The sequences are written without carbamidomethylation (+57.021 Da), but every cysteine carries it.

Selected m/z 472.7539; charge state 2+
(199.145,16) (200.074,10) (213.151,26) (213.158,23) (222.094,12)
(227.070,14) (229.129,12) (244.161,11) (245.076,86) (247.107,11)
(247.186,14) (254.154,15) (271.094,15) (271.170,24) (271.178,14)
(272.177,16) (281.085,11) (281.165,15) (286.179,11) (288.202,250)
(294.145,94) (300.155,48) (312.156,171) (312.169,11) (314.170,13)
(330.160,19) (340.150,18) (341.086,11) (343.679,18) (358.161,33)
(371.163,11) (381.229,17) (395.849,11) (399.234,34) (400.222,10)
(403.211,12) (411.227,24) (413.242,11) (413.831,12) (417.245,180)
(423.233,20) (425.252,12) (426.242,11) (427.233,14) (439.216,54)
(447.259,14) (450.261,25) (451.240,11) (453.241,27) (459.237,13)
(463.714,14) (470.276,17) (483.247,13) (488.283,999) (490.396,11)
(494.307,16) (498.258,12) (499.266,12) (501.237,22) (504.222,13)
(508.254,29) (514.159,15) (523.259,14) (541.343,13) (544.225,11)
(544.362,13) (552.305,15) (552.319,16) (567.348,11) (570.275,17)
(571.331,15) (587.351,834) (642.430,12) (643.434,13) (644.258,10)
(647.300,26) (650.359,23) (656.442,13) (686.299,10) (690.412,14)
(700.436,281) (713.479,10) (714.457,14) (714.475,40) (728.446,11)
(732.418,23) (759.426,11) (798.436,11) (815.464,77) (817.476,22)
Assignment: EDIVAELR
ID confidence: very strong, 99%
Mods: none
Elemental formula: C40H69N11O15
Calculated mass: 943.4975 Da
Matched intensity: 69%
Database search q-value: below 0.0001
Protein's organism: Caulobacter vibrioides
Observed mass: 943.493 Da
Order taken from the database: L7-R8
Peak assignments: int(IV) 213.158, b2 245.076, y2-17 271.178, y2 288.202, int(VAE) 300.155, int(AEL) 314.170, b3-18 340.150, b3 358.161, y3-18 399.234, y3-17 400.222, int(IVAE) 413.242, y3 417.245, b4-18 439.216, y4-18 470.276, y4 488.283, y5 587.351, y6 700.436, y7-17 798.436, y7 815.464

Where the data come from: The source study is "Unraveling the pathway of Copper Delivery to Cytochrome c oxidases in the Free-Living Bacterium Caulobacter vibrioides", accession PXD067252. This sample is of Caulobacter vibrioides NA1000 origin. The sample: strain: NA1000; material: whole cells. Digest: trypsin. For these measurements the instrument was timsTOF Pro.